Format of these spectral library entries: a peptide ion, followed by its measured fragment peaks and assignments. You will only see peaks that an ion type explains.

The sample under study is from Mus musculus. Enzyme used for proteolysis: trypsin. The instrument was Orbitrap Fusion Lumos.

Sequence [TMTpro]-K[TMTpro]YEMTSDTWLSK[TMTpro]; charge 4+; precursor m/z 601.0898
102.056 39 imm E
104.053 30 imm M
136.076 169 imm Y
159.092 999 imm W
305.216 112 intact tag
369.265 53 b1^2+
450.796 86 b2^2+
451.322 386 y1
515.316 272 b3^2+
538.354 859 y2
580.839 222 b4^2+
622.353 47 b5-H2O^2+
631.363 111 b5^2+
651.440 225 y3
665.872 31 b6-H2O^2+
674.878 55 b6^2+
732.391 539 b7^2+
773.913 202 b8-H2O^2+
782.912 158 b8^2+
Estimated probability: 0.99

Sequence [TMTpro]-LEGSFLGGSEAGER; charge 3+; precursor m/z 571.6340
102.055 90 imm E
120.081 999 imm F
158.093 43 y1-NH3
171.112 41 int(LG)
175.120 232 y1
305.214 98 intact tag
344.163 45 y3-NH3
361.184 59 y3
415.194 61 y4-NH3
418.301 230 b1
432.222 177 y4
547.344 112 b2
604.365 179 b3
663.404 131 a4
673.389 316 b4-H2O
691.397 576 b4
705.321 135 y7
762.343 705 y8
810.477 153 a5
820.458 55 b5-H2O
838.475 251 b5
875.432 102 y9
Estimated probability: 0.99

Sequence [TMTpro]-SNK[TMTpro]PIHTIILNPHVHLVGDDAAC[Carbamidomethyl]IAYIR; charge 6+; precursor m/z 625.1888
110.072 866 imm H
136.076 212 imm Y
175.120 362 y1
271.178 142 y2-NH3
288.204 91 y2
305.216 108 intact tag
345.161 77 int(AC[Carbamidomethyl]I)
429.269 312 b6^3+
462.952 461 b7^3+
469.801 439 b3^2+
500.647 164 b8^3+
522.306 999 y4
538.344 199 b9^3+
574.870 653 b5^2+
614.053 160 b11^3+
635.391 534 y5
643.400 181 b6^2+
692.091 132 b13^3+
693.922 95 b7^2+
725.115 81 b14^3+
750.467 119 b8^2+
770.801 78 b15^3+
795.422 354 y6
807.006 86 b9^2+
860.524 133 b18^3+
866.459 71 y7
920.574 167 b11^2+
Estimated probability: 0.99

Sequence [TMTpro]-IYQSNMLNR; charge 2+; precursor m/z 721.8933
101.071 92 imm Q
104.053 120 imm M
112.087 162 imm R-NH3
136.076 322 imm Y
158.093 197 y1-NH3
175.120 999 y1
272.137 330 y2-NH3
289.163 164 y2
305.215 557 intact tag
330.141 89 int(QSN)
333.124 172 int(SNM)
385.221 104 y3-NH3
390.305 449 a1
402.248 166 y3
418.300 780 b1
581.362 341 b2
630.310 200 y5-NH3
647.335 145 y5
709.428 309 b3
734.361 321 y6
778.446 150 b4-H2O
796.455 245 b4
845.398 106 y7-NH3
862.425 240 y7
892.487 92 b5-H2O
910.498 538 b5
1008.468 116 y8-NH3
1013.547 120 a6
1025.486 710 y8
1041.541 163 b6
Estimated probability: 0.99